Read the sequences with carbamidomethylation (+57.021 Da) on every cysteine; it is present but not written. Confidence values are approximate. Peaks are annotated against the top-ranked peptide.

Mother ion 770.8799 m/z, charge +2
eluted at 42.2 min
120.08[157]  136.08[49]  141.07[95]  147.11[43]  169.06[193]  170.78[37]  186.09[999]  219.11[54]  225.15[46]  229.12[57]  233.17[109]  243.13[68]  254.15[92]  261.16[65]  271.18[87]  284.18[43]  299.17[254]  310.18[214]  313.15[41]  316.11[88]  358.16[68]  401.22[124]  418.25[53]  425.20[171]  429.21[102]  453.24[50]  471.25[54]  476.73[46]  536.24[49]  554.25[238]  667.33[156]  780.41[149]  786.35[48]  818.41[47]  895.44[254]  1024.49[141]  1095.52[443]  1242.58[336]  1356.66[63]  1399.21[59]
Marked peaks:
- 147.11: y1 +K
- 310.18: y2 +Y
- 425.20: y3 +D
- 554.25: y4 +E
- 667.33: y5 +L
- 780.41: y6 +L
- 895.44: y7 +D
- 1024.49: y8 +E
- 1095.52: y9 +A
- 1242.58: y10 +F
- 186.09: b2 +AN
- 299.17: b3 +L
- 536.24: y4-H2O
- 169.06: b2-NH3
- 271.18: a3
- 219.11: internal FA
- 229.12: internal DL
- 233.17: internal LF-CO
- 243.13: internal LE
- 261.16: internal LF
- 316.11: internal AED
- 358.16: internal EDL
- 471.25: internal EDLL
- 120.08: imm F
- 136.08: imm Y
Possible peptides:
- ANLFAEDLLEDYK: almost certain, 99%
Mods: none | Chemical formula: C70H105N15O24 | Monoisotopic mass: 1539.7457 Da | Neutral mass: 1539.745 Da | Residues the ladder does not order: A1-N2

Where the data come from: The proteins underwent trypsin digestion. Fragmentation was carried out by HCD, with Q Exactive HF as the instrument.